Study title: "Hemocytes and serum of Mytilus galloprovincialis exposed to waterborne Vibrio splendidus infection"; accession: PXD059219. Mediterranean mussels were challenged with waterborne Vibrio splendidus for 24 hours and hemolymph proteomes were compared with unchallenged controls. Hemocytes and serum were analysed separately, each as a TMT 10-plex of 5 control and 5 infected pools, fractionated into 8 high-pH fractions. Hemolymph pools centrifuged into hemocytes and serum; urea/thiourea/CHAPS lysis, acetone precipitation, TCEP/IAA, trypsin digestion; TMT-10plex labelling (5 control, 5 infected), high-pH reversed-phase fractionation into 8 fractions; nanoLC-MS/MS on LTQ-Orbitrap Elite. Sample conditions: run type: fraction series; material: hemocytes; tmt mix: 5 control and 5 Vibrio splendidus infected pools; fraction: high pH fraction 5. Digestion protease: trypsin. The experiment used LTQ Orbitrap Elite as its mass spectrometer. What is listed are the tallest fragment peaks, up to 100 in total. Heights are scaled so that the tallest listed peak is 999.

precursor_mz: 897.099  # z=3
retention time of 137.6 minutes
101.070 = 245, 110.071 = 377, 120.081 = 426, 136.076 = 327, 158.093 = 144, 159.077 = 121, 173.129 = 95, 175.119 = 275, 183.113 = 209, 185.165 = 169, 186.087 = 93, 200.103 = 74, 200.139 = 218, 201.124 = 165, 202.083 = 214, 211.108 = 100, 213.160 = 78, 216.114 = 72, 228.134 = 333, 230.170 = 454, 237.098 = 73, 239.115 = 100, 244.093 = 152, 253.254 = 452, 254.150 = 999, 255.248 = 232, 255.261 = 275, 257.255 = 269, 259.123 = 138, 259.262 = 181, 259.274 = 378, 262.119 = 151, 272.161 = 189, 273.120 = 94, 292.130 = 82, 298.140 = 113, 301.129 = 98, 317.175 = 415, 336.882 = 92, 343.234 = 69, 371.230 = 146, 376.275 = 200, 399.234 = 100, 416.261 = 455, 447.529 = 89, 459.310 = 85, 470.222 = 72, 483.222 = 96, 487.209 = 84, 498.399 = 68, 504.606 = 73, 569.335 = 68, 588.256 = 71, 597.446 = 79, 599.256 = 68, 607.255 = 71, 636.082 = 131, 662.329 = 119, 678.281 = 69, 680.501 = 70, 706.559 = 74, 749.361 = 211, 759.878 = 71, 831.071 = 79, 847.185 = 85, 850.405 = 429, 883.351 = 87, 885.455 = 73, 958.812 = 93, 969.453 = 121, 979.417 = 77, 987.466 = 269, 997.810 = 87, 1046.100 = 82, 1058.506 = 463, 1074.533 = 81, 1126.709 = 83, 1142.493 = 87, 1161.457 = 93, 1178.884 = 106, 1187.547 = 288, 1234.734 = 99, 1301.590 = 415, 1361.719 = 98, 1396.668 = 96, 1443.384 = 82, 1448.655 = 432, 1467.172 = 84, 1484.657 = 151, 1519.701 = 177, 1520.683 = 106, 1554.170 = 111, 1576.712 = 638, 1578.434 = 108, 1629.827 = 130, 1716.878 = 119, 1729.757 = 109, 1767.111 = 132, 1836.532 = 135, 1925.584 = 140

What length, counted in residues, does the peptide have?
Residues: 25.

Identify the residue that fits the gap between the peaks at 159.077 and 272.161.
The gap comes to 113.084. The residue that fits is leucine or isoleucine (L/I), residue mass 113.084.

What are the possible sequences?
* ASLVQVSNAGWGAFNEAHTSMDQIR 0.99

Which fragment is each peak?
101.07: imm. Q
110.07: imm. H
120.08: imm. F
158.09: y1-NH3
159.08: b2
175.12: y1
254.15: b3-H2O
272.16: b3
273.12: internal SNA
301.13: internal GWG
343.23: a4
371.23: b4
399.23: y3-NH3
416.26: y3
662.33: y5
749.36: y6
850.41: y7
969.45: y8-H2O
987.47: y8
1058.51: y9
1187.55: y10
1301.59: y11
1448.66: y12
1519.70: y13
1576.71: y14